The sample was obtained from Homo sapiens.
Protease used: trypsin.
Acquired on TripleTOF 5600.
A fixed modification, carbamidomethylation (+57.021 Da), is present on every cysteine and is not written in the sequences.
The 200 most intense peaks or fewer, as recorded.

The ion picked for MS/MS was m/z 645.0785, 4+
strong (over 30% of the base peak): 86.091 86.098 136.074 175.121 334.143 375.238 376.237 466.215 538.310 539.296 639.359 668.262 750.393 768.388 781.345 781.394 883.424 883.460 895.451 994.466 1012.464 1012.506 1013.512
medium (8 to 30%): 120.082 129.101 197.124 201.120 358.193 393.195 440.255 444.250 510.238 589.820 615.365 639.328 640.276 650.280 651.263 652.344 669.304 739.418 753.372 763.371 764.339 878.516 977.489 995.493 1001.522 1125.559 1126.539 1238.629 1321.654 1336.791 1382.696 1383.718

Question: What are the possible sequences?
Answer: HNVDDSLLTTVGSLLEDETYTVR (99%)

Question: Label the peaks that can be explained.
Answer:
86.10 → L/I immonium
136.07 → Y immonium
175.12 → y1
375.24 → y3
466.22 → b4
538.31 → y4
639.36 → y5
640.28 → a6
668.26 → b6
750.39 → y6-H2O
764.34 → b7-NH3
768.39 → y6
781.35 → b7
883.42 → y7
977.49 → b9-H2O
994.47 → y8-H2O
995.49 → b9
1012.46 → y8
1125.56 → y9
1238.63 → y10
1321.65 → b13-H2O
1382.70 → y12